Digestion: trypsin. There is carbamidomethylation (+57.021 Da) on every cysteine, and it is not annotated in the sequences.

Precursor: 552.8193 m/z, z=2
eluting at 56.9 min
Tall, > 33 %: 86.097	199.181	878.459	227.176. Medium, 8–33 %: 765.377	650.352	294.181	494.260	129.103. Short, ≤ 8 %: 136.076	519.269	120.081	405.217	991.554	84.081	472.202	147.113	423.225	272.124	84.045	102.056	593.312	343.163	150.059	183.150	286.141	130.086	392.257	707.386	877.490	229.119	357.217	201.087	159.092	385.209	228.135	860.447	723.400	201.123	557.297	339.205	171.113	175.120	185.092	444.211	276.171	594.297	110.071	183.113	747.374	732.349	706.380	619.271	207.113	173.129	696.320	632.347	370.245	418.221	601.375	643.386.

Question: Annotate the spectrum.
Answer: y_1 = 147.113 | y_2 = 294.181 | y_3 = 423.225 | y_4 = 494.260 | y_6 = 650.352 | y_7 = 765.377 | y_8 = 878.459 | y_9 = 991.554 | b_2 = 227.176 | y_1-H2O = 129.103 | y_1-NH3 = 130.086 | y_2-H2O = 276.171 | y_3-H2O = 405.217 | y_6-H2O = 632.347 | y_7-H2O = 747.374 | y_8-H2O = 860.447 | a_2 = 199.181 | internal VA = 171.113 | internal AE = 201.087 | internal ID-CO = 201.123 | internal GVA = 228.135 | internal ID = 229.119 | internal DGV = 272.124 | internal IDG = 286.141 | internal DGVA = 343.163 | internal IDGV = 385.209 | imm(E-H2O) = 84.045 | imm(K-NH3) = 84.081 | imm(L/I) = 86.097 | imm(E) = 102.056 | imm(F) = 120.081

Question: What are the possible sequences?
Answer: IIIDGVAEFK - 0.99

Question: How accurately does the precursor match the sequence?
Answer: Since the calculated m/z is 552.8186, the error works out to +1.3 ppm.

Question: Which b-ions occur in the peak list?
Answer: b2.